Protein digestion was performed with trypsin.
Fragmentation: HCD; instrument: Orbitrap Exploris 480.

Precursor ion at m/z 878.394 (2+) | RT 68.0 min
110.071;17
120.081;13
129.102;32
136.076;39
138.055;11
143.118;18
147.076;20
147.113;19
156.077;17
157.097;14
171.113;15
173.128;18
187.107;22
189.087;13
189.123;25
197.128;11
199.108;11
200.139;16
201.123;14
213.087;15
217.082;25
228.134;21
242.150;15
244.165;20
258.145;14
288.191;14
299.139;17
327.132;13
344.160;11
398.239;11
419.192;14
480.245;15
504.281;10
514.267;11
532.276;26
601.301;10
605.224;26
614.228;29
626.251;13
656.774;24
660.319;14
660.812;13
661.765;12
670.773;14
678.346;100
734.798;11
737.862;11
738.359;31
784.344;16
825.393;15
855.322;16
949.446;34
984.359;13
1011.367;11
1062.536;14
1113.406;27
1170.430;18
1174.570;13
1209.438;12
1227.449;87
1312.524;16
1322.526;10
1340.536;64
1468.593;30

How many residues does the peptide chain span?
Peptide length = 19 residues.

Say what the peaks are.
H immonium	110.071
y2-H2O+	171.113
a2+	189.087
y2+	189.123
b2+	217.082
GGL internal	228.134
y3+	288.191
y4-H2O+	398.239
b14-H2O++	605.224
b14++	614.228
b7+	626.251
b15-H2O++	661.765
b15++	670.773
b16++	734.798
b10+	855.322
b11+	984.359
b12+	1113.406
b13+	1170.430
b14-H2O+	1209.438
b14+	1227.449
b15-H2O+	1322.526
b15+	1340.536
b16+	1468.593

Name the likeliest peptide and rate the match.
SETGGGHGGDEEGGLQVGL
Confidence in the match: almost certain
Next best: nothing close